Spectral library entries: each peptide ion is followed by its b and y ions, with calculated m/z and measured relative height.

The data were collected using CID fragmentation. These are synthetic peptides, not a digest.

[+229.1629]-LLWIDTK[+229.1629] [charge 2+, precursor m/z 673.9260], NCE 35
477.32 100 y2
870.53 79 b5
891.51 54 y5
456.34 49 b2
642.42 43 b3
1004.60 40 y6
343.25 38 b1
705.43 35 y4
592.35 34 y3
755.50 19 b4
376.28 13 y1
971.58 4 b6
502.80 1 y6^2+

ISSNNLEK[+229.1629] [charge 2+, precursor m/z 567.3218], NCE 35
505.32 100 y2
376.28 56 y1
467.26 27 y6^2+
618.40 27 y3
510.78 17 y7^2+
629.33 16 b6
516.24 14 b5
732.45 14 y4
758.37 7 b7
846.49 6 y5
933.52 5 y6
402.20 4 b4
423.75 3 y5^2+
201.12 2 b2
1020.55 2 y7
288.16 1 b3
366.73 1 y4^2+

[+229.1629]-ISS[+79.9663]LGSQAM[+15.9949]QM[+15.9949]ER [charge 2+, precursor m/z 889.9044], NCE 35
1069.44 100 y9
767.39 97 b5
1182.52 92 y10
343.25 52 b1
430.29 40 b2
797.33 39 y6
1604.69 36 b12
854.42 31 b6
726.29 28 y5
1053.52 28 b8
925.39 27 y7
1012.42 26 y8
982.48 22 b7
1200.55 22 b9
506.71 18 y8^2+
579.26 15 y4
304.16 13 y2
718.78 13 y12^2+
1328.61 13 b10
1436.55 12 y12
451.20 11 y3
597.28 10 b3
1349.52 10 y11
1475.65 7 b11
675.26 4 y11^2+
463.20 3 y7^2+
710.37 2 b4

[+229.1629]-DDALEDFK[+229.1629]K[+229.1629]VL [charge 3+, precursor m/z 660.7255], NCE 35
546.88 100 y5^2+
888.41 63 b6
760.98 50 y9^2+
460.22 26 b2
604.39 17 y6^2+
818.49 15 y10^2+
773.39 10 b5
345.20 7 b1
696.87 7 b8^2+
531.26 6 b3
588.43 5 y3
644.35 5 b4
725.46 5 y8^2+
473.35 3 y4^2+
668.92 2 y7^2+
1035.48 2 b7
945.69 1 y4
1092.75 1 y5

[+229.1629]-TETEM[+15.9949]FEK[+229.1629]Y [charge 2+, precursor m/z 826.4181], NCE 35
735.88 100 b8^2+
539.34 81 y2
690.35 65 b4
460.26 51 b2
1113.50 43 b7
1192.58 35 y7
962.49 26 y5
668.38 24 y3
815.45 19 y4
331.22 16 b1
561.31 16 b3
1321.62 15 y8
984.45 13 b6
1091.53 10 y6
837.39 6 b5
546.27 2 y6^2+
661.31 2 y8^2+

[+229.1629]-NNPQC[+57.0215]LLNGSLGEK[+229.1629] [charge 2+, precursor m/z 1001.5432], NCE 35
933.52 100 y7
1544.83 94 y12
819.48 80 y6
1069.57 67 b7
956.48 65 b6
458.26 57 b2
1046.60 57 y8
1183.61 53 b8
376.28 51 y1
562.34 51 y3
843.40 49 b5
1626.81 37 b13
1159.69 35 y9
1319.72 33 y10
675.42 29 y4
683.37 29 b4
762.46 22 y5
1327.66 20 b10
1440.75 20 b11
1658.87 18 y13
1240.63 16 b9
344.21 14 b1
505.32 12 y2
555.31 12 b3
829.94 12 y13^2+
1497.77 8 b12
772.92 6 y12^2+
1447.78 4 y11

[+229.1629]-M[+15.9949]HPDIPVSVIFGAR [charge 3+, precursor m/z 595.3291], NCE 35
420.22 100 b5^2+
945.55 80 y9
473.28 72 y9^2+
839.43 57 b5
749.43 50 y7
514.26 44 b2
563.33 34 y5
450.25 26 y4
518.28 23 b7^2+
635.86 22 y12^2+
331.70 19 y6^2+
468.74 18 b6^2+
662.40 14 y6
741.40 13 b11^2+
848.50 12 y8
529.82 11 y10^2+
667.87 11 b10^2+
726.34 11 b4
561.79 9 b8^2+
611.32 8 b3
1058.64 8 y10
303.18 6 y3
363.68 5 b4^2+
805.43 3 b13^2+
377.21 2 b1
769.92 2 b12^2+
1035.55 2 b7
257.64 1 b2^2+
375.22 1 y7^2+
424.75 1 y8^2+
587.33 1 y11^2+

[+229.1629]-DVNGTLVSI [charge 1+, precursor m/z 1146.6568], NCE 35
928.53 100 b7
829.46 52 b6
1015.56 35 b8
716.38 20 b5
558.31 7 b3
615.33 5 b4
444.27 4 b2
345.20 2 b1

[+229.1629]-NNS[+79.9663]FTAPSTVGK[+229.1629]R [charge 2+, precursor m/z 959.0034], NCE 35
973.60 100 y7
1044.64 45 y8
1292.75 40 y10
871.95 19 b12^2+
589.40 18 y3
1145.68 16 y9
873.37 13 b5
876.55 13 y6
458.26 11 b2
688.47 10 y4
944.41 10 b6
789.51 9 y5
344.21 6 b1
646.88 6 y10^2+
787.40 6 y12^2+
1742.89 6 b12
532.38 5 y2
772.32 5 b4
730.38 4 y11^2+
573.35 3 y9^2+
1128.49 3 b8
1385.63 3 b11
1459.75 3 y11
1573.79 3 y12
487.30 2 y7^2+
1328.61 2 b10
625.25 1 b3